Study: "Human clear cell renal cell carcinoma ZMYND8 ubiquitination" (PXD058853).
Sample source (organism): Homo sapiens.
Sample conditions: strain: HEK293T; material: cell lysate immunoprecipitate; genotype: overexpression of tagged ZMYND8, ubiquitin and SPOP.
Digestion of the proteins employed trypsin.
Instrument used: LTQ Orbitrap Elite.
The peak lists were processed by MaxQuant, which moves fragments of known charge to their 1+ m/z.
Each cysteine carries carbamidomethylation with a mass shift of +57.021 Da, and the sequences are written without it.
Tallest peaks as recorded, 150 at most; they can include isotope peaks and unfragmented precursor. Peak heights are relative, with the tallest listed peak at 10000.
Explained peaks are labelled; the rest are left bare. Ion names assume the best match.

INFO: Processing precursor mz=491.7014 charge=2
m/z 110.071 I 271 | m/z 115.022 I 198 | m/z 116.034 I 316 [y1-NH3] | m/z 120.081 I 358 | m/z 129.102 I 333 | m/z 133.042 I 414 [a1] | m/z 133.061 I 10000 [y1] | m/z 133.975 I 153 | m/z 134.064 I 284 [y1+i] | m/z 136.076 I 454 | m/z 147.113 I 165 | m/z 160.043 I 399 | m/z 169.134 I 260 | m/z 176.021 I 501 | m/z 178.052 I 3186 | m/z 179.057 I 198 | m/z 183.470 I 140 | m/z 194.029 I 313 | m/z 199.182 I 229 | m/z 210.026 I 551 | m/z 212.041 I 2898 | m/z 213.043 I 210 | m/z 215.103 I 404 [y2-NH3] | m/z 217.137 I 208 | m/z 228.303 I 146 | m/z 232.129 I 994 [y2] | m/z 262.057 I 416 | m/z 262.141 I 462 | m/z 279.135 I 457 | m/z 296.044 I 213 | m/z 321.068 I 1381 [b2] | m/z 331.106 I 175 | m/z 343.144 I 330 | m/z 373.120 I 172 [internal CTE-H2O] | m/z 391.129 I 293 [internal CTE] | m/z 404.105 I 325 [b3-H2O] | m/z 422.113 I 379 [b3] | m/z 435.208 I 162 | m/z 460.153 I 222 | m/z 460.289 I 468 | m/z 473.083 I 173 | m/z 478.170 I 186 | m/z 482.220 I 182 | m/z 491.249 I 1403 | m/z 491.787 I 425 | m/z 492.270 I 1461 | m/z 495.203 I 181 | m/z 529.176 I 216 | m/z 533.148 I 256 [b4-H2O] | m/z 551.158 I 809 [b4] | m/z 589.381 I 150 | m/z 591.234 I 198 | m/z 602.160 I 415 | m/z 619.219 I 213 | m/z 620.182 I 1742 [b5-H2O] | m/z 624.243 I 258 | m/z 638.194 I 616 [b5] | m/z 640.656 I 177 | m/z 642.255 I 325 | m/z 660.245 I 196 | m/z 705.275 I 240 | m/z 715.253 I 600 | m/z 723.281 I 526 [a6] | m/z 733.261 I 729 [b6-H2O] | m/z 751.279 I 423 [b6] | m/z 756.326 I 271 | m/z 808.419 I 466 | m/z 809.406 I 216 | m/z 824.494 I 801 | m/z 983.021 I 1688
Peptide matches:
#1 CCTESLVN: firm
PTMs: only the fixed ones; Monoisotopic mass: 981.3896 Da; Mass error: -1.3 ppm; Backbone bonds with an ion: 6 of 7; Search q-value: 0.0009; Observed mass: 981.388 Da; Order not fixed by the main ion series: none